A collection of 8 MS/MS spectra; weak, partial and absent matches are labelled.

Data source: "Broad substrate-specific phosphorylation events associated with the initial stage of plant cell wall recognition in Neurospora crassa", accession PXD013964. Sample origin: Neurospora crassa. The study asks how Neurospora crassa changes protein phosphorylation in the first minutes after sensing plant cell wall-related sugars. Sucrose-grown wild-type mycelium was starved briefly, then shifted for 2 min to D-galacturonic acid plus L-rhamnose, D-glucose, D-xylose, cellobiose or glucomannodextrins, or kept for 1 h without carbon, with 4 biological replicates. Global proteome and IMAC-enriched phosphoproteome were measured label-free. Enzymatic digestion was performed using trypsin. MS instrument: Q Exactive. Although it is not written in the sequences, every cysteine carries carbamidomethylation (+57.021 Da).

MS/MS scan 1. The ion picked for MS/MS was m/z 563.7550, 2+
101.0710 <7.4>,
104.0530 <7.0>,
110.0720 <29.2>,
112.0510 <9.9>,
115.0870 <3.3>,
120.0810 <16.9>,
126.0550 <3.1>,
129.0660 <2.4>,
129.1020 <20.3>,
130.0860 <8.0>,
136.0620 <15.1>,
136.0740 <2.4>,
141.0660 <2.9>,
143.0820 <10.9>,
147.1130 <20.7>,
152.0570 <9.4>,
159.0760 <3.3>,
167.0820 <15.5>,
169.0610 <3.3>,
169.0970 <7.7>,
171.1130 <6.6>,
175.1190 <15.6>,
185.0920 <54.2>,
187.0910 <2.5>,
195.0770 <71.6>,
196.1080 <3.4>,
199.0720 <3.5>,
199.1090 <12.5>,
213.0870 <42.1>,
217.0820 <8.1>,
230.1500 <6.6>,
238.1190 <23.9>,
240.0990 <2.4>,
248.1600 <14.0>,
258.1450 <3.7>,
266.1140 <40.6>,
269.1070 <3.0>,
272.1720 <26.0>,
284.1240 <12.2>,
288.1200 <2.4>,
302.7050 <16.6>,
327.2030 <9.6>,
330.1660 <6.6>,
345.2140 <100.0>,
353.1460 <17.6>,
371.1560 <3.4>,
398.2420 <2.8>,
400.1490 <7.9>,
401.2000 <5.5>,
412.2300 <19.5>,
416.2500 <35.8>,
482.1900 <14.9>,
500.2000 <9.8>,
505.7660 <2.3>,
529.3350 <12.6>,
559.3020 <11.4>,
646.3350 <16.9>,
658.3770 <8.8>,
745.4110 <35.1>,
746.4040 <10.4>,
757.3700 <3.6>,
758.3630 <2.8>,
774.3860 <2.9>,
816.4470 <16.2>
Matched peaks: y1 +K 147.1130 | y2 +T 248.1600 | y3 +P 345.2140 | y4 +A 416.2500 | y5 +I 529.3350 | y6 +E 658.3770 | y7 +S 745.4110 | y8 +A 816.4470 | y1-H2O 129.1020 | y1-NH3 130.0860 | y2-H2O 230.1500 | y3-H2O 327.2030 | y4-H2O 398.2420 | b2-H3PO4 213.0870 | b3-H3PO4 284.1240 | b4-H3PO4 371.1560 | b5-H3PO4 500.2000 | internal ASE 288.1200 | internal SEI 330.1660
Putative peptide: (ac)-S(ph)TASEIAPTK (uncertain); alternatively (ac)-ST(ph)ASEIAPTK (uncertain)
These differ only in where the modification sits.

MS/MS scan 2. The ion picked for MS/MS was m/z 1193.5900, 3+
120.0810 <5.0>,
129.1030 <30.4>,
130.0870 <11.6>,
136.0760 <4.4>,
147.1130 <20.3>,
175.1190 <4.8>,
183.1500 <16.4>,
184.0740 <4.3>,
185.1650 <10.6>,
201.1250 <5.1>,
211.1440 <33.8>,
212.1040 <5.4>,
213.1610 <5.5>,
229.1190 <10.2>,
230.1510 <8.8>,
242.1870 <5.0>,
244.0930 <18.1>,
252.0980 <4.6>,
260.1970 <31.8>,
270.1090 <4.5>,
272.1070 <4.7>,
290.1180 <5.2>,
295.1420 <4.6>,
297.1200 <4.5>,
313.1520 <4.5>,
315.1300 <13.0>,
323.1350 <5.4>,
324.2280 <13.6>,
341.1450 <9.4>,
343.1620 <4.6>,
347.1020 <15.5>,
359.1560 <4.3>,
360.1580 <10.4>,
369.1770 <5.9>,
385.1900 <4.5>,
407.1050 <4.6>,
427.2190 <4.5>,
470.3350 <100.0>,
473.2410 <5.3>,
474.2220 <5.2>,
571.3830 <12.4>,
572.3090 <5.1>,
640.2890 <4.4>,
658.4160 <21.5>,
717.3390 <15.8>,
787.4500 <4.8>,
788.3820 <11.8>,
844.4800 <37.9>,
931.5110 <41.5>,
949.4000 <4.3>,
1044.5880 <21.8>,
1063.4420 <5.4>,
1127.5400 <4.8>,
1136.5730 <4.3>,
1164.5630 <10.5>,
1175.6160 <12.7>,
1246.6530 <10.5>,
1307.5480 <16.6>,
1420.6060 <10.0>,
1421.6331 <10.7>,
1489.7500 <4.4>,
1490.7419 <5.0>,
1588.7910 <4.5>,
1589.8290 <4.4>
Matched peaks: y1 +K 147.1130 | y2 +L 260.1970 | y4 +PL 470.3350 | y5 +T 571.3830 | y6 +S 658.4160 | y7 +E 787.4500 | y8 +G 844.4800 | y9 +S 931.5110 | y10 +L 1044.5880 | y11 +M 1175.6160 | y12 +A 1246.6530 | y14 +NE 1489.7500 | b2 +TK 230.1510 | b4 +ED 474.2220 | b7 +SGV 717.3390 | b8 +A 788.3820 | b10 +CD 1063.4420 | b12 +ML 1307.5480 | y1-H2O 129.1030 | y1-NH3 130.0870 | y2-H2O 242.1870 | internal PL-CO 183.1500 | internal LV-CO 185.1650 | internal LS 201.1250 | internal PL 211.1440 | internal LV 213.1610 | internal VE 229.1190 | internal NE 244.0930 | internal NEA-H2O 297.1200 | internal NEA 315.1300 | internal PLL 324.2280 | internal VNE 343.1620 | internal ACD 347.1020 | internal DSGV 359.1560 | internal DML 360.1580 | internal CDM 407.1050 | internal DMLL 473.2410 | y14 iso1 1490.7419
Putative peptide: TKEDSGVACDMLLVEGTAIVNEAMLSGESTPLLK (secure)

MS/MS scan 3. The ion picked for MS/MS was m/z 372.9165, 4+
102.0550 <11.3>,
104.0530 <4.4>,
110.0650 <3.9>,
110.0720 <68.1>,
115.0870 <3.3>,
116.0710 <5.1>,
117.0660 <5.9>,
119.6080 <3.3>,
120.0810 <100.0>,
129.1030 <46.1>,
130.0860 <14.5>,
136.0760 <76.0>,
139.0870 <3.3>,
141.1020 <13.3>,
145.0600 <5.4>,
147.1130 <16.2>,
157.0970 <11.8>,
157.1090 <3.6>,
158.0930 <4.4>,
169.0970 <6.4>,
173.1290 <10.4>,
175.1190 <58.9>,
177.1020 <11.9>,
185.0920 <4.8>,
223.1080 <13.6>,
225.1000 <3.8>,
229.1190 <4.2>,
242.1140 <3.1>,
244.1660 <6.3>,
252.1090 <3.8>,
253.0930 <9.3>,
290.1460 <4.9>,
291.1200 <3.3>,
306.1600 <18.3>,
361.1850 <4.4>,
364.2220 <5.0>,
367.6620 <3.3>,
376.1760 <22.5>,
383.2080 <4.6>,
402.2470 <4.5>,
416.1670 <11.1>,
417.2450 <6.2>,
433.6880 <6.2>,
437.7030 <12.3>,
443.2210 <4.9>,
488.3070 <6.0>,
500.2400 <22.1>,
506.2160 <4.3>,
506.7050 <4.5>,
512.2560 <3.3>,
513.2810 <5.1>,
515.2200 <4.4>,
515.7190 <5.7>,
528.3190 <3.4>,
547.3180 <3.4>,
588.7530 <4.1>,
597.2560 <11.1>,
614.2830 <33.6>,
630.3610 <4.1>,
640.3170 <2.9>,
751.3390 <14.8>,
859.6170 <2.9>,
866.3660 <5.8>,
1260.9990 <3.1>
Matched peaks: y1 +R 175.1190 | y2 +M 306.1600 | y3 +H 443.2210 | y4 +G 500.2400 | y5 +N 614.2830 | y6 +H 751.3390 | y6++ 376.1760 | y7 +D 866.3660 | y7++ 433.6880 | y8++ +Y 515.2200 | y9++ +F 588.7530 | b2 +AP 169.0970 | y1-H2O 157.1090 | y1-NH3 158.0930 | y5-NH3 597.2560 | y6-NH3++ 367.6620 | y8-H2O++ 506.2160 | y8-NH3++ 506.7050 | a2 141.1020 | internal SG-CO 117.0660 | internal SG 145.0600 | internal PS-CO 157.0970 | internal PS 185.0920 | internal DH-CO 225.1000 | internal PSG 242.1140 | internal HN 252.1090 | internal DH 253.0930 | Imm-M 104.0530 | Imm-H 110.0720 | Imm-F 120.0810 | Imm-Y 136.0760
Putative peptide: APSGFYDHNGHMR (secure)

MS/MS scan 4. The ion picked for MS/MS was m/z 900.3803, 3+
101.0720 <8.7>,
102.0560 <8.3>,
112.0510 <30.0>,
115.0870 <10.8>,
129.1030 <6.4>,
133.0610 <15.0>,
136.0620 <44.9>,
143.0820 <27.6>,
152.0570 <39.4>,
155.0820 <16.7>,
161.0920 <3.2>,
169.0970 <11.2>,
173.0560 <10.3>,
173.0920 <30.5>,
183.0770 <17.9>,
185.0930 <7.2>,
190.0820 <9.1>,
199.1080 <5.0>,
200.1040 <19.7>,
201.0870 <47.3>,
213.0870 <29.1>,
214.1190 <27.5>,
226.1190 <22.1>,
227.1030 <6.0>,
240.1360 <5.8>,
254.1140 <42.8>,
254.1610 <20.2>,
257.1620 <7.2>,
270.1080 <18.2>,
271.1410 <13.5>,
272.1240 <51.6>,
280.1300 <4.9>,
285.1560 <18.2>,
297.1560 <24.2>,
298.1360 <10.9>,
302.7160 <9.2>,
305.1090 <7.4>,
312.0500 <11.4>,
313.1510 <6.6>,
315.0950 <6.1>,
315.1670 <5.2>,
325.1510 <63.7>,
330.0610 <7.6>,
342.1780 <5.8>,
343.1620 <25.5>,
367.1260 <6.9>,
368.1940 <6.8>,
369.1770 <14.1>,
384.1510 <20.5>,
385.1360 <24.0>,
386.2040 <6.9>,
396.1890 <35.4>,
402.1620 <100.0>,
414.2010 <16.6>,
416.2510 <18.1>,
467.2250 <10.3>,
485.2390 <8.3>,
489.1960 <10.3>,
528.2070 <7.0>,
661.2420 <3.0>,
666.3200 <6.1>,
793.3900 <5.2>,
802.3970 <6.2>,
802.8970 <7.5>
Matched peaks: y1 +N 133.0610 | y2 +G 190.0820 | y3 +D 305.1090 | y4 +P 402.1620 | y5 +S 489.1960 | b2 +EA 201.0870 | b3 +A 272.1240 | b4 +A 343.1620 | b5 +A 414.2010 | b6 +A 485.2390 | y2-NH3 173.0560 | y4-H2O 384.1510 | y4-NH3 385.1360 | y6-H2O 528.2070 | b2-H2O 183.0770 | b3-H2O 254.1140 | b4-H2O 325.1510 | b5-H2O 396.1890 | b6-H2O 467.2250 | b8-H2O 666.3200 | a1 102.0560 | a2 173.0920 | a4 315.1670 | a5 386.2040 | internal AA-CO 115.0870 | internal AA 143.0820 | internal SP 185.0930 | internal PT 199.1080 | internal AQ 200.1040 | internal PD 213.0870 | internal AAA 214.1190 | internal PDG 270.1080 | internal AAQ 271.1410 | internal ING 285.1560 | internal AAAQ 342.1780 | Imm-Q 101.0720
Putative peptide: EAAAAAQAGT(ph)PTTSHSHQEINGSPDGN (outside chance); alternatively EAAAAAQAGTPTTSHS(ph)HQEINGSPDGN (outside chance); alternatively EAAAAAQAGTPTTS(ph)HSHQEINGSPDGN (outside chance); alternatively EAAAAAQAGTPTTSHSHQEINGS(ph)PDGN (outside chance)
These differ only in where the modification sits.

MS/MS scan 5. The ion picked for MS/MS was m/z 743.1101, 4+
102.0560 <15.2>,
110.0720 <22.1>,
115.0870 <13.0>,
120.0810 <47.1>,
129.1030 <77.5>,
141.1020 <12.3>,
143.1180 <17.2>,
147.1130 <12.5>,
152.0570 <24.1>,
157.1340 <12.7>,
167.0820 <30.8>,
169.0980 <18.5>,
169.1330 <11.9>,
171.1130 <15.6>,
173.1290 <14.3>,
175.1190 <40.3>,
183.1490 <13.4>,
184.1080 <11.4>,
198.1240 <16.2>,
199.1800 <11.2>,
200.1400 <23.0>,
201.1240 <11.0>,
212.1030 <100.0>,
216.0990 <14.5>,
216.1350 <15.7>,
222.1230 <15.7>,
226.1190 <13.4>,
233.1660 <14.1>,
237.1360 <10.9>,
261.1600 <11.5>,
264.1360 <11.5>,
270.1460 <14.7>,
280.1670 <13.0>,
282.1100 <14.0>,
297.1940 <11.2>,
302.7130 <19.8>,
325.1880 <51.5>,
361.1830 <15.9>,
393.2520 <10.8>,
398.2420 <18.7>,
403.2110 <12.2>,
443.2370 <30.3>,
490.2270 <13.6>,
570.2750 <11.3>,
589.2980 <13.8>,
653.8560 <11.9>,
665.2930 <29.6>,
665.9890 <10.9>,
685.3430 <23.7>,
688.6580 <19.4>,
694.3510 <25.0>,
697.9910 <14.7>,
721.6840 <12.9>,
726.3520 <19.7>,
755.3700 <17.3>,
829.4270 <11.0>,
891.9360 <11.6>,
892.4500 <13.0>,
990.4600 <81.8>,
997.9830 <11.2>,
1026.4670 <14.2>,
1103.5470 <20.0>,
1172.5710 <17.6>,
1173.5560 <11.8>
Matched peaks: y1 +R 175.1190 | y3 +GE 361.1830 | y4 +E 490.2270 | y5 +V 589.2980 | y6 +H 726.3520 | y9 +GQD 1026.4670 | y10++ +L 570.2750 | y16++ 891.9360 | y18++ +PD 997.9830 | b2 +VA 171.1130 | a2 143.1180 | Imm-E 102.0560 | Imm-H 110.0720
Putative peptide: VAPNIITVS(ph)PDSEAKVELGQDHVEGER (favoured); alternatively VAPNIIT(ph)VSPDSEAKVELGQDHVEGER (outside chance)
These differ only in where the modification sits.

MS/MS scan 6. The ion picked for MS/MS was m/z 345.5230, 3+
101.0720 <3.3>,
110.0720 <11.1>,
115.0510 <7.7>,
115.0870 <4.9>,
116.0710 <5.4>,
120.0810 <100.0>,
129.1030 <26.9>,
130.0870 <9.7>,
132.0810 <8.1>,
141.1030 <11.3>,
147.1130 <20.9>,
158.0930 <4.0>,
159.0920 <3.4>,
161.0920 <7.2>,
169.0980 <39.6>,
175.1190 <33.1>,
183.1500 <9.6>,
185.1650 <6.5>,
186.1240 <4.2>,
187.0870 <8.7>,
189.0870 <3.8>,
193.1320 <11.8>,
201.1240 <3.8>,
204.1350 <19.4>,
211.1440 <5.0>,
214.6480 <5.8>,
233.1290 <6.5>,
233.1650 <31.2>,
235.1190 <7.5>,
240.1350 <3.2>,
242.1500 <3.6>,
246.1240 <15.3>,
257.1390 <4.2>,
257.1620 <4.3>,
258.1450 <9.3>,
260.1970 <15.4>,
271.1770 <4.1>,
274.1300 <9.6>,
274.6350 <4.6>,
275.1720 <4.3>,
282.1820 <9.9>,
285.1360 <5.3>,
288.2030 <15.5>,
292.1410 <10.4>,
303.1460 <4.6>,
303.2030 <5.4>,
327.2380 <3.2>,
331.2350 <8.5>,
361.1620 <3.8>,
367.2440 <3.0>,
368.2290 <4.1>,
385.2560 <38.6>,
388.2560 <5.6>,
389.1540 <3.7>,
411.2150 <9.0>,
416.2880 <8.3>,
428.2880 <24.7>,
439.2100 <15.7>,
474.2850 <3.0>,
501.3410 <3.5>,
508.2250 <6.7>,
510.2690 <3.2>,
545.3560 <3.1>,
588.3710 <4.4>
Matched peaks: y1 +R 175.1190 | y2 +L 288.2030 | y3 +P 385.2560 | y3++ 193.1320 | b3 +GPH 292.1410 | b4 +F 439.2100 | y1-NH3 158.0930 | y2-NH3 271.1770 | y3-H2O 367.2440 | y3-NH3 368.2290 | b3-H2O 274.1300 | a4 411.2150 | Imm-H 110.0720 | Imm-F 120.0810
Putative peptide: GPHFPNPLR (secure)

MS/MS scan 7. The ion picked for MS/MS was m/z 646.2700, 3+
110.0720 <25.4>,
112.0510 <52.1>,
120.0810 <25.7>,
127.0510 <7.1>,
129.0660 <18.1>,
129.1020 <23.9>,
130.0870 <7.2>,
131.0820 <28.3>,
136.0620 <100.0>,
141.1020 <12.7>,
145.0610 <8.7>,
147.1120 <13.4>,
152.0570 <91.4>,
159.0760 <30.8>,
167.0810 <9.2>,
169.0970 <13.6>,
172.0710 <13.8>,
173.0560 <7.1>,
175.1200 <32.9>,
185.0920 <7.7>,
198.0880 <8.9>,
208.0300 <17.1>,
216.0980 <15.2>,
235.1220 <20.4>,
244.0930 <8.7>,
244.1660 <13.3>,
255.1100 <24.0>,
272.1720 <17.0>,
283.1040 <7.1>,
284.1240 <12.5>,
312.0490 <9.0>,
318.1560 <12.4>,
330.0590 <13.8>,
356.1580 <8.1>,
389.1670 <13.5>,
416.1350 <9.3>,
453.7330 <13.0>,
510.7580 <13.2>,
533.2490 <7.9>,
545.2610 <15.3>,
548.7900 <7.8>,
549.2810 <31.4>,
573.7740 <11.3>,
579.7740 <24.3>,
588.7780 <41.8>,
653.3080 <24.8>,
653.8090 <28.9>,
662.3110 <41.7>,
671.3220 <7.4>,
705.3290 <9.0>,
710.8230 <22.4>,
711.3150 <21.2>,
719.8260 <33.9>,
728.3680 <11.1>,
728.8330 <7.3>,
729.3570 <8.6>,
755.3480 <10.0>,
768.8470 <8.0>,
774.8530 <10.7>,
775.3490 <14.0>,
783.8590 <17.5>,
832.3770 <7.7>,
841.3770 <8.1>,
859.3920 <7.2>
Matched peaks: y1 +R 175.1200 | y4 +PYN 549.2810 | y8++ 453.7330 | y9++ +N 510.7580 | y12++ +FSS(ph) 711.3150 | b2 +TG 159.0760 | y10-H3PO4++ 545.2610 | y11-H3PO4++ 588.7780 | y12-H3PO4++ 662.3110 | y13-H3PO4++ 719.8260 | y14-H3PO4++ 755.3480 | y15-H3PO4++ 783.8590 | b3-H2O 255.1100 | a2 131.0820 | internal GAD 244.0930 | Imm-F 120.0810
Putative peptide: TGNGADFSS(ph)NSGGRPYNR (probable); alternatively TGNGADFS(ph)SNSGGRPYNR (outside chance)
These differ only in where the modification sits.

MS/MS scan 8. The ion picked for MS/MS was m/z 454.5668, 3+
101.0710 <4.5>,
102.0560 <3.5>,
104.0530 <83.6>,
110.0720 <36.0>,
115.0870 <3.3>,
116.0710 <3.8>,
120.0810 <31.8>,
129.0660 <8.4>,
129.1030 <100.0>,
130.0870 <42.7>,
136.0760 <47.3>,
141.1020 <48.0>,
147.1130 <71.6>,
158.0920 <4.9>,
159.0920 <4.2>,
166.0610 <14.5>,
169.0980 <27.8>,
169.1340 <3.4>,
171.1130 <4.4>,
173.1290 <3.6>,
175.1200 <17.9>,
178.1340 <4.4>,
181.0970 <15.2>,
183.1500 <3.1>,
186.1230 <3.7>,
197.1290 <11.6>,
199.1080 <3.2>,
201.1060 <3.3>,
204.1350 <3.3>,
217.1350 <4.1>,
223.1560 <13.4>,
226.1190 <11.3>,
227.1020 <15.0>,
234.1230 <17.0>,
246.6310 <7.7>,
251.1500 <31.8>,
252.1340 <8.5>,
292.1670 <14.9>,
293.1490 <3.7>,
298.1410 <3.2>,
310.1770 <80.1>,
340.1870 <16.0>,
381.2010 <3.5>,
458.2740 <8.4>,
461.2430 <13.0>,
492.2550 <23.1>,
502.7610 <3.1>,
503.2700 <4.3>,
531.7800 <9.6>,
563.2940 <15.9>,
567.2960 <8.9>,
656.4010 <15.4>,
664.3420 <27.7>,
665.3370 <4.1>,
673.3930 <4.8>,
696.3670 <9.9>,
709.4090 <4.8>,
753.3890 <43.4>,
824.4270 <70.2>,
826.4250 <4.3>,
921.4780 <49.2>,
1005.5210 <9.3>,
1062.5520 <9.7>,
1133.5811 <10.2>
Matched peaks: y1 +K 147.1130 | y2 +Y 310.1770 | y8 1005.5210 | y8++ 503.2700 | y9 +G 1062.5520 | y9++ 531.7800 | y10 +A 1133.5811 | y10++ 567.2960 | y1-H2O 129.1030 | y1-NH3 130.0870 | y2-NH3 293.1490 | a2 201.1060 | internal PAG 226.1190 | internal PVRVED 696.3670 | Imm-E 102.0560 | Imm-M 104.0530 | Imm-Y 136.0760
Putative peptide: MPAGPVRVEDYK (probable)